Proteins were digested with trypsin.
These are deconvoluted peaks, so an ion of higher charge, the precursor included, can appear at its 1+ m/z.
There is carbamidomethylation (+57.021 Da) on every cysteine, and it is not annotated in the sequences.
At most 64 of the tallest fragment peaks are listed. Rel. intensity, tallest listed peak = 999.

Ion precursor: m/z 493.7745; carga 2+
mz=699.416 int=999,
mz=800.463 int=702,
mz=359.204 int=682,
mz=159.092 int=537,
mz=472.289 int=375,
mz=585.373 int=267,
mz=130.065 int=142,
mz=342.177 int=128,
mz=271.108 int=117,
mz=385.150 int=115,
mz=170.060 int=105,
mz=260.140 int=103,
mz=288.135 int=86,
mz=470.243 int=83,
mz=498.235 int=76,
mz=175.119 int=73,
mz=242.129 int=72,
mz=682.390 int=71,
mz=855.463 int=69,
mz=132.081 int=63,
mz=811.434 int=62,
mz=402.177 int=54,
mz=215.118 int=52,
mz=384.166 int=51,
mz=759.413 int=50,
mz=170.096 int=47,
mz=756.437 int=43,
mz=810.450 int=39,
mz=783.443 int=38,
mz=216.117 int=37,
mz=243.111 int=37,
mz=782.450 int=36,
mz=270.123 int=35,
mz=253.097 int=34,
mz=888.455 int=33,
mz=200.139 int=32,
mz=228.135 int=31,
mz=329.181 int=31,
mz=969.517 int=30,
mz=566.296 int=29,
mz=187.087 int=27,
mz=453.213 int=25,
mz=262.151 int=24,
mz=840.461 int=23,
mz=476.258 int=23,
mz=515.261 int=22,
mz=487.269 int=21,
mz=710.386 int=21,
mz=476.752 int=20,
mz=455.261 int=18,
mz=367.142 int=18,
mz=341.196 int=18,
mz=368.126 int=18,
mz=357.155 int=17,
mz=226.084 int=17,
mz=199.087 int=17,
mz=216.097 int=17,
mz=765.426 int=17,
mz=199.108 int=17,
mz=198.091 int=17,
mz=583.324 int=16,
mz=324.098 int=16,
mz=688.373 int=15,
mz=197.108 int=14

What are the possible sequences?
WTNLLPSR
Probability: 0.99

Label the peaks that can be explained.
{"immonium W": 159.092, "y1": 175.119, "internal-TN": 216.097, "y4-NH3^2+": 228.135, "a2": 260.140, "y2": 262.151, "b2-H2O": 270.123, "b2": 288.135, "internal-TNL": 329.181, "y3-H2O": 341.196, "y3-NH3": 342.177, "y3": 359.204, "b3-H2O": 384.166, "b3-NH3": 385.150, "b3": 402.177, "y4-NH3": 455.261, "y4": 472.289, "a4": 487.269, "b4-NH3": 498.235, "b4": 515.261, "y5": 585.373, "y6-NH3": 682.390, "y6": 699.416, "y7-H2O": 782.450, "y7-NH3": 783.443, "y7": 800.463}

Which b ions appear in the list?
b2, b3 and b4.

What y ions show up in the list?
y1, y2, y3, y4, y5, y6 and y7.

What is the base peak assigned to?
Assignment for m/z 699.416: y6, i.e. the last 6 residues (NLLPSR), charge 1+.